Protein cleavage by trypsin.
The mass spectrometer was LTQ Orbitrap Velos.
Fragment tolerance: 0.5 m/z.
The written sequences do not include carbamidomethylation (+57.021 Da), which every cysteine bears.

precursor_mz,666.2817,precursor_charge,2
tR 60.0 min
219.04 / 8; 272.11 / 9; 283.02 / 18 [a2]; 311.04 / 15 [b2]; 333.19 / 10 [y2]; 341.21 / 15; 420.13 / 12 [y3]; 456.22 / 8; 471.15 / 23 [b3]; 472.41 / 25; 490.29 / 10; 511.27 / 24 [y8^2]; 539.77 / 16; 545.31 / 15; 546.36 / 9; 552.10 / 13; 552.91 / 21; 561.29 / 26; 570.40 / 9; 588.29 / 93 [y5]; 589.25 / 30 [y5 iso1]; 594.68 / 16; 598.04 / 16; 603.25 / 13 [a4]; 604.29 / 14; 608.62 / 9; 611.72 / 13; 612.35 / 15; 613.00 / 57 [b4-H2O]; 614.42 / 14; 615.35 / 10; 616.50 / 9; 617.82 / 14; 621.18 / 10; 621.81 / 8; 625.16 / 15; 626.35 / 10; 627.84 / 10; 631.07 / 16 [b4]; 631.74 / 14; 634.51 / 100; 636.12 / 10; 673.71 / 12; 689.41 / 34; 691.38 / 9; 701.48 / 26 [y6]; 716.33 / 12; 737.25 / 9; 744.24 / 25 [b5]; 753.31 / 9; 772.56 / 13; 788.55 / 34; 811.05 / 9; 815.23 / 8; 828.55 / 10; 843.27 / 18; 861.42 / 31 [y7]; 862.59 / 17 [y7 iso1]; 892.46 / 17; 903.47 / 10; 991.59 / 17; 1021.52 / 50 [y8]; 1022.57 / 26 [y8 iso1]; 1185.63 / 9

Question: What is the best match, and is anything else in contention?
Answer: M(+15.99)YCCLPASWK
Confidence in the match: near certain
Also possible: none in contention

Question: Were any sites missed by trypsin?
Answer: No missed cleavages.

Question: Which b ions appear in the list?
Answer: b2, b3, b4 and b5.

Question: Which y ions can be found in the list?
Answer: y2, y3, y5, y6, y7 and y8.

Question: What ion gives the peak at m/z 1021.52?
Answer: Ion y8 is the peak at m/z 1021.52: the last 8 residues (CCLPASWK), charge 1+.